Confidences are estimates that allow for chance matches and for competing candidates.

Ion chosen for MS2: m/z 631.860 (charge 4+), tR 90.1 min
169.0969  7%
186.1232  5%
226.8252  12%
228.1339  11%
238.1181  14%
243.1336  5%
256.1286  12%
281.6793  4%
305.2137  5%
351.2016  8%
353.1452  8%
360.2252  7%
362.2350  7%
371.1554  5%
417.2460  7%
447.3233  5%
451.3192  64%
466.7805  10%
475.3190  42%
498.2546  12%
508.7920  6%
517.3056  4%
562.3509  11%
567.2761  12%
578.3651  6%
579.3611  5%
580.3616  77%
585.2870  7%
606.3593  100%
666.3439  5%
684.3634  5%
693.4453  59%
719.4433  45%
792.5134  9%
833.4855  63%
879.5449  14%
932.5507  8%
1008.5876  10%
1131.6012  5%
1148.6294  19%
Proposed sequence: (+304.21)-GLMLNVTDPASIESVLEK(+304.21)
How sure: very strong, 99%
Alternatives: n/a
Mods: a TMTpro tag on the N-terminus and a TMTpro tag on K18
Molecular formula: C99[13C]14H192N22[15N]4O35S
Calculated monoisotopic mass: 2523.4115 Da
Bond coverage: 13 of 17
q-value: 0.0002
Measured neutral mass: 2523.411 Da
Order taken from the database: T7-D8, P9-I12
Identified fragments:
PA internal 169.10
LN internal 228.13
PAS-H2O internal 238.12
IE internal 243.13
PAS internal 256.13
y2-H2O++ 281.68
whole tag 305.21
b1+ 362.24
DPAS internal 371.16
a2+ 447.32
y1+ 451.32
b2+ 475.32
PASIE internal 498.25
y2-H2O+ 562.35
a3+ 578.37
y2+ 580.36
PASIES internal 585.29
b3+ 606.36
y3+ 693.45
b4+ 719.44
y4+ 792.51
b5+ 833.49
y5+ 879.54
b6+ 932.55
y6+ 1008.59
b8-NH3+ 1131.60
b8+ 1148.63

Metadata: Digestion protease: trypsin. The measurements were made on Orbitrap Fusion Lumos.